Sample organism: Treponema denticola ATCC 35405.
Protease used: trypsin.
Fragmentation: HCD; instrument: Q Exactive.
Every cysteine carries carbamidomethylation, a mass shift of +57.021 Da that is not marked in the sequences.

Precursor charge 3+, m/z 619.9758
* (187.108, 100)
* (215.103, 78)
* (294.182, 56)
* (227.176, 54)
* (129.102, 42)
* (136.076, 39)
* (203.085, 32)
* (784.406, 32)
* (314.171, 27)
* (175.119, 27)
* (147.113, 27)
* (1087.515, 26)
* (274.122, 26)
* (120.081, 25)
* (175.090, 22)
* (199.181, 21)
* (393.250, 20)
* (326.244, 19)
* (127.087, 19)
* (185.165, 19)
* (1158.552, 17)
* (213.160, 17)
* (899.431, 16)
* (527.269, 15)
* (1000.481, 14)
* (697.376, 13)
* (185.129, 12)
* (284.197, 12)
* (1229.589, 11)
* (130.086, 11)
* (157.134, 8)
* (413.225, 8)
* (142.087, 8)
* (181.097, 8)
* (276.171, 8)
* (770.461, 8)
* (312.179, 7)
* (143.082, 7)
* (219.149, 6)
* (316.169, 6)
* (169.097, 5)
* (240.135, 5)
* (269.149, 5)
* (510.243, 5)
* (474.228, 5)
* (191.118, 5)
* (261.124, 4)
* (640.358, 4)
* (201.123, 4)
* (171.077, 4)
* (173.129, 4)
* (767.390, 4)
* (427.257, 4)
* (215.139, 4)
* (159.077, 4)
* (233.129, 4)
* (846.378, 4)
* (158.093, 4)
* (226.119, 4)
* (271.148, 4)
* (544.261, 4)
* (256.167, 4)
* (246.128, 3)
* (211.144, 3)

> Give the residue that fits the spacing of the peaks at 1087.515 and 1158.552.
The gap comes to 71.037. The residue that fits is alanine (A), residue mass 71.037.

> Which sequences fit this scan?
{"DVVLAMAASTDSGINTHR": "99%"}

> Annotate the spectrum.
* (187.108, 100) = a2
* (215.103, 78) = b2
* (294.182, 56) = n/a
* (227.176, 54) = n/a
* (129.102, 42) = n/a
* (136.076, 39) = n/a
* (203.085, 32) = int AM
* (784.406, 32) = y7
* (314.171, 27) = b3
* (175.119, 27) = y1
* (147.113, 27) = n/a
* (1087.515, 26) = y10
* (274.122, 26) = int AMA
* (120.081, 25) = n/a
* (175.090, 22) = int AM-CO
* (199.181, 21) = n/a
* (393.250, 20) = n/a
* (326.244, 19) = n/a
* (127.087, 19) = n/a
* (185.165, 19) = int VL-CO
* (1158.552, 17) = y11
* (213.160, 17) = int VL
* (899.431, 16) = y8
* (527.269, 15) = y4
* (1000.481, 14) = y9
* (697.376, 13) = y6
* (185.129, 12) = int LA
* (284.197, 12) = int VLA
* (1229.589, 11) = y12
* (130.086, 11) = n/a
* (157.134, 8) = int LA-CO
* (413.225, 8) = y3
* (142.087, 8) = n/a
* (181.097, 8) = n/a
* (276.171, 8) = n/a
* (770.461, 8) = n/a
* (312.179, 7) = y2
* (143.082, 7) = int AA
* (219.149, 6) = n/a
* (316.169, 6) = int LAM
* (169.097, 5) = n/a
* (240.135, 5) = n/a
* (269.149, 5) = n/a
* (510.243, 5) = y4-NH3
* (474.228, 5) = n/a
* (191.118, 5) = n/a
* (261.124, 4) = n/a
* (640.358, 4) = y5
* (201.123, 4) = n/a
* (171.077, 4) = n/a
* (173.129, 4) = n/a
* (767.390, 4) = n/a
* (427.257, 4) = b4
* (215.139, 4) = n/a
* (159.077, 4) = int AS
* (233.129, 4) = n/a
* (846.378, 4) = n/a
* (158.093, 4) = y1-NH3
* (226.119, 4) = n/a
* (271.148, 4) = n/a
* (544.261, 4) = y10 2+
* (256.167, 4) = n/a
* (246.128, 3) = n/a
* (211.144, 3) = n/a